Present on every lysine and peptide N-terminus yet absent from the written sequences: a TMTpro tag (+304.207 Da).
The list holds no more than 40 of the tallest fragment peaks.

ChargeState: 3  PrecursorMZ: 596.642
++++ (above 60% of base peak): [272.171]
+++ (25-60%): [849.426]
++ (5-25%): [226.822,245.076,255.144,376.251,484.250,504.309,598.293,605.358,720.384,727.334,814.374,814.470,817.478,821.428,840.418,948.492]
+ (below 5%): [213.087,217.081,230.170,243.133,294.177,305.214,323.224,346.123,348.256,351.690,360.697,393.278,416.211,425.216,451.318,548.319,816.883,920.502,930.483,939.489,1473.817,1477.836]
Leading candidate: AQTDEVLENPDPR 99%
Intensity explained: 79%
Measured neutral mass: 1786.904 Da
Stretches of unproven order: P10-D11, P12-R13
Peak annotations:
213.087: PD internal
217.081: TD internal
243.133: LE internal
245.076: DE internal
255.144: y2-NH3
272.171: y2
305.214: whole tag
346.123: TDE internal
348.256: a1
376.251: b1
484.250: y4
504.309: b2
598.293: y5
605.358: b3
720.384: b4
727.334: y6
821.428: a5
840.418: y7
849.426: b5
920.502: a6
930.483: b6-H2O
939.489: y8
948.492: b6

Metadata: Proteolysis was carried out with trypsin. Measurements were performed with Orbitrap Fusion Lumos as the instrument.